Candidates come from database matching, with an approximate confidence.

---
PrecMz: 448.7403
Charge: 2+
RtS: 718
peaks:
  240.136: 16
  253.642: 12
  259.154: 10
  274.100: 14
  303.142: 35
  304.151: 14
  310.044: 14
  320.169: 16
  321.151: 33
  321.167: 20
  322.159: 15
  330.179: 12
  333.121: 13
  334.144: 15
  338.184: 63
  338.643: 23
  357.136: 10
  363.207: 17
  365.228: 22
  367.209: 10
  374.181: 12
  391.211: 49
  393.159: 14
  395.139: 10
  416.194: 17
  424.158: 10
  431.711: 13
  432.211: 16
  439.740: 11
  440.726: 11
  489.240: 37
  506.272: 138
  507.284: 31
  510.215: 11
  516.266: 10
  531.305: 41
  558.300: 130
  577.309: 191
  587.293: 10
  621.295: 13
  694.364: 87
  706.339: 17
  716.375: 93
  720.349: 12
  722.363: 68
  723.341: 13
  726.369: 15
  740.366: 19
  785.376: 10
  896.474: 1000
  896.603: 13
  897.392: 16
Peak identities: 240.136 internal APA, 253.642 y4++, 303.142 b2-NH3, 320.169 b2, 321.151 y2-NH3, 338.184 y2, 367.209 y6++, 374.181 b3-NH3, 391.211 b3, 439.740 prec-H2O++, 489.240 y4-NH3, 506.272 y4, 577.309 y5, 694.364 a6, 716.375 y6-NH3, 722.363 b6, 896.474 prec
Call: YRAPAYR
Chance of being right: 0.99
Precursor error: -0.4 ppm | Cleavages seen: 5 of 6 | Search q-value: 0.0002 | Organism: Caulobacter vibrioides | Neutral mass: 895.466 Da | Residues whose order the peaks leave open: P4-A5

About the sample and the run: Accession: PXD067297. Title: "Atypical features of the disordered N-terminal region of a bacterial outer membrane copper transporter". The analysed material came from Caulobacter vibrioides NA1000. Sample details: strain: NA1000; medium: PYE. The digest was prepared with trypsin. Acquired on timsTOF Pro.